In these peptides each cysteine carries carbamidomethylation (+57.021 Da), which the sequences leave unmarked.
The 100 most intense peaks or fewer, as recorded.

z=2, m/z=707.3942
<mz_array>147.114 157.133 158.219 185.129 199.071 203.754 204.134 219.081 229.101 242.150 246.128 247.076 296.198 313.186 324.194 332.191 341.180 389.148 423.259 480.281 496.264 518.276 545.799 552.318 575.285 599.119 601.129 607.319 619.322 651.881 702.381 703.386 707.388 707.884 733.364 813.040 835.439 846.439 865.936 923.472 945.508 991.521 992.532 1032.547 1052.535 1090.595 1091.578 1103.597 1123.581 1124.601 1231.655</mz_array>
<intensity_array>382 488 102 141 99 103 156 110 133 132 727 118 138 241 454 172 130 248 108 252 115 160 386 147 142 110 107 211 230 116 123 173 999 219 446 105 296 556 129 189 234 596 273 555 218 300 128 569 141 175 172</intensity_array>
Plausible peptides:
1. [-17.0265]-QIVVGVNKMDTVK, probability 0.99
PTMs: cyclisation to pyroglutamate on the N-terminus
Calculated mass: 1412.7697 Da
Share of listed intensity explained: 39%
Backbone bonds with an ion: 6 of 12
Residues the ladder does not order: I2-V3, N7-V12
Assignments: 147.114 = y1, 835.439 = y7, 991.521 = y9, 496.264 = y9^2, 1090.595 = y10, 545.799 = y10^2, 651.881 = y12^2, 324.194 = b3, 423.259 = b4, 480.281 = b5, 575.285 = y5-H2O, 703.386 = y6-H2O, 296.198 = a3, 707.388 = precursor^2, 707.884 = precursor^2 iso1, 992.532 = y9 iso1
Probably co-isolated: ALQASVLNTWQGK, 2+, precursor 708.39. Ions: 185.129 = b2, 204.134 = y2, 313.186 = b3, 332.191 = y3, 518.276 = y4, 619.322 = y5, 733.364 = y6, 1032.547 = y9

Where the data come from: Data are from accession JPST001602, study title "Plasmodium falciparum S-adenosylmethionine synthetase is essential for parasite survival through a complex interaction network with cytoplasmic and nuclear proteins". Experimental condition: organism: Plasmodium falciparum; strain: NF54; extract: streptavidin pull-down of biotinylated proteins; method: nanoLC-MS/MS Orbitrap Exploris 480 DDA positive mode. Proteins were digested with trypsin. Tandem mass spectra were obtained by HCD.